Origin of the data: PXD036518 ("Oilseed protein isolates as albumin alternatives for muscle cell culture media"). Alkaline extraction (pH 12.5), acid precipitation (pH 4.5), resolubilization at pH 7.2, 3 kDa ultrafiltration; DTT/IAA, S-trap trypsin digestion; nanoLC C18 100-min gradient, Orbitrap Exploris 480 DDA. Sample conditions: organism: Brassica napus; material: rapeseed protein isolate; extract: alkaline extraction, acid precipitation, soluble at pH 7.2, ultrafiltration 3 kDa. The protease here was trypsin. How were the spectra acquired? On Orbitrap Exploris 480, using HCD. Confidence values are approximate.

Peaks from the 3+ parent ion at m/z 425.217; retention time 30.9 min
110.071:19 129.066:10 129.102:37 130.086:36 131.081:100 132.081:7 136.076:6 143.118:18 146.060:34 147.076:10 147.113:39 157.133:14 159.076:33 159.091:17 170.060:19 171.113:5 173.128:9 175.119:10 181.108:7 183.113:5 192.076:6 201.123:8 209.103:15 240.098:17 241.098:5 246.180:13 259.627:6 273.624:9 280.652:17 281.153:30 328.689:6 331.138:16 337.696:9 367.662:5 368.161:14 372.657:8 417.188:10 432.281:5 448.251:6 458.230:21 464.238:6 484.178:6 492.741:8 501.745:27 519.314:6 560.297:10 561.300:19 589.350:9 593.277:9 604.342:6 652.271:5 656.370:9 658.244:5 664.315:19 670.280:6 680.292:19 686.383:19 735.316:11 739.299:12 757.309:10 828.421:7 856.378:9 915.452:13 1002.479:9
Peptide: SALSSGDHSSVVK
Reliability: 0.99
Other possibilities: none found
Mods: none | Molecular formula: C52H88N16O21 | Calculated monoisotopic mass: 1272.6310 Da | Bonds covered: 10 of 12 | Precursor neutral mass: 1272.629 Da | Residues whose order the peaks leave open: S1-A2, G6-D7
Assignments: a(2) 131.081 | y(1) 147.113 | y(1)-H2O 129.102 | y(1)-NH3 130.086 | b(2) 159.076 | y(10)(2+) 501.745 | y(9)(2+) 458.230 | imm H 110.071 | y(2) 246.180 | y(9) 915.452 | y(3)(2+) 173.128 | y(10) 1002.479 | y(6) 656.370 | y(10)-H2O(2+) 492.741 | y(8) 828.421 | y(6)(2+) 328.689 | y(5) 519.314 | y(4) 432.281